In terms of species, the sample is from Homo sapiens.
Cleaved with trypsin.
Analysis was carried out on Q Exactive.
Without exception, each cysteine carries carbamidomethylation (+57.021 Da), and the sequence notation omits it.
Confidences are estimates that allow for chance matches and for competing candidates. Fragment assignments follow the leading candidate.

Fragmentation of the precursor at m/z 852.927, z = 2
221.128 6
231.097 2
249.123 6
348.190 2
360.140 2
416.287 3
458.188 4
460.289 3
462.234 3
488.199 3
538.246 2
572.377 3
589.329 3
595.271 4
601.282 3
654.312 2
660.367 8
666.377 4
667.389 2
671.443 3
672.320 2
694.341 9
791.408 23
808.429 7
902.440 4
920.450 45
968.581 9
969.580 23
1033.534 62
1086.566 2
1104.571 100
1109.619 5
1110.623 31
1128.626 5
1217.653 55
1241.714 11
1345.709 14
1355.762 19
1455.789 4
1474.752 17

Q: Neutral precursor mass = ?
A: Evaluating 2 × (m/z − 1.00728) gives 1703.839 Da.

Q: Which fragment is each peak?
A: 460.289 y4; 589.329 y5 +E; 660.367 y6 +A; 791.408 y7 +M; 920.450 y8 +E; 1033.534 y9 +L; 1104.571 y10 +A; 1217.653 y11 +L; 1345.709 y12 +Q; 1474.752 y13 +E; 231.097 b2 +TQ(+0.98); 360.140 b3 +E; 488.199 b4 +Q; 601.282 b5 +L; 672.320 b6 +A; 902.440 y8-H2O; 1086.566 y10-H2O; 654.312 b6-H2O

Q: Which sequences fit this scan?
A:
1. TQ(+0.98)EQLALEMAELTAR 98%

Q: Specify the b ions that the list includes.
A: b2, b3, b4, b5 and b6.

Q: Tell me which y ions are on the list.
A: y4, y5, y6, y7, y8, y9, y10, y11, y12 and y13.